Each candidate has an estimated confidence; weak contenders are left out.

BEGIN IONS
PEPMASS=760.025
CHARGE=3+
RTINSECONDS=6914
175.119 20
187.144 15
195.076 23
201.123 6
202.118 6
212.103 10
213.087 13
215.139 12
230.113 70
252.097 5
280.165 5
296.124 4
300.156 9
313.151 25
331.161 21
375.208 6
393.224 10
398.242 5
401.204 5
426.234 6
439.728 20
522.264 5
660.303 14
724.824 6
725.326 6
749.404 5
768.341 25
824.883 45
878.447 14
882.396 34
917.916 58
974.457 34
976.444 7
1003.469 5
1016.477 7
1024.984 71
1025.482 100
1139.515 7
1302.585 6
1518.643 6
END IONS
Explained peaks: 175.12 y1+; 187.14 internal TL-CO; 201.12 internal LS; 202.12 a2+; 212.10 b2-H2O+; 213.09 b2-NH3+; 215.14 internal TL; 230.11 b2+; 300.16 internal LAD; 313.15 b3-H2O+; 331.16 b3+; 375.21 y6++; 393.22 y3+; 401.20 internal TLAD; 426.23 b4-H2O+; 439.73 y7++; 522.26 y4+; 660.30 y10++; 724.82 y11++; 725.33 y11++ 13C; 749.40 y6+; 768.34 y12++; 824.88 y13++; 878.45 y7+; 882.40 y14++; 917.92 y15++; 974.46 y16++; 976.44 y8-NH3+; 1016.48 y17-NH3++; 1024.98 y17++; 1025.48 y17++ 13C; 1139.52 y9-NH3+; 1302.59 y10-NH3+; 1518.64 y12-NH3+
Ranked matches:
1. TQTLADLSEYYDEAREFAR, 0.99
Elemental formula: C99H148N26O36
Explained intensity: 94%
Source protein: AMP nucleosidase (SPO3342, Q5LN70)
Order not shown by the fragments: T1-Q2, Y10-D12, A14-R15, F17-A18

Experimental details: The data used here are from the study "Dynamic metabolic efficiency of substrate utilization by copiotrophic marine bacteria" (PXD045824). The study covers Alteromonas macleodii and Ruegeria pomeroyi DSS-3. Conditions of this sample: strain: DSS-3; material: cells; medium: glucose + acetate. The proteins underwent trypsin digestion. Spectra from Orbitrap Fusion.